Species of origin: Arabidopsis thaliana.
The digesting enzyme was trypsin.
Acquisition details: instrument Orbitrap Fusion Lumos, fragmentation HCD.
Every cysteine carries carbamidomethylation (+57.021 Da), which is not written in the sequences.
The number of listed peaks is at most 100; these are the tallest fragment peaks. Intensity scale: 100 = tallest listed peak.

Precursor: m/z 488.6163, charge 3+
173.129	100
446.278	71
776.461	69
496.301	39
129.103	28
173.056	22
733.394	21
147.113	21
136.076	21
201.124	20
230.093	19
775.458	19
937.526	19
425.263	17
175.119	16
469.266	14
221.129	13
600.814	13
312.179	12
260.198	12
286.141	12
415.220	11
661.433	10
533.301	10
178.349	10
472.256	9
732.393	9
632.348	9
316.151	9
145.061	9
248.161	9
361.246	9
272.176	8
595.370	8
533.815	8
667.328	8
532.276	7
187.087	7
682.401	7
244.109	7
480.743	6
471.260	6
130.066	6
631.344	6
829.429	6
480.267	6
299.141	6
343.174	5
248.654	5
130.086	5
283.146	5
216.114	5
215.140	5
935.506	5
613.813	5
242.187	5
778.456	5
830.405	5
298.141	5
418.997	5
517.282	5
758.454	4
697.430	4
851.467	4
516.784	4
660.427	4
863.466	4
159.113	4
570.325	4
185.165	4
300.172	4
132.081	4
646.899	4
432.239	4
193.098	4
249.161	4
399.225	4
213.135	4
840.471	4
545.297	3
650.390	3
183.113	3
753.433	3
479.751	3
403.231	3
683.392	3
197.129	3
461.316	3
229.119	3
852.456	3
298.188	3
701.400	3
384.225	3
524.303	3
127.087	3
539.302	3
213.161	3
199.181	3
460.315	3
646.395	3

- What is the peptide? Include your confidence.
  {"[+43.0058]-ELLKPSASVALHR": "good"}

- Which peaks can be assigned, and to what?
  145.06: a1+ | 173.06: b1+ | 175.12: y1+ | 213.14: y3++ | 248.65: y4++ | 286.14: b2+ | 298.19: y5++ | 312.18: y2+ | 384.23: int. KPSA | 399.23: b3+ | 425.26: y3+ | 469.27: y9++ | 496.30: y4+ | 524.30: y10-H2O++ | 595.37: y5+ | 646.40: y12++ | 646.90: y12++ isotope | 682.40: y6+ | 753.43: y7+ | 840.47: y8+ | 851.47: b8-H2O+ | 852.46: b8-NH3+ | 937.53: y9+

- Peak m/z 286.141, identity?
  The ion b2+ accounts for m/z 286.141: the first 2 residues (EL), charge 1+.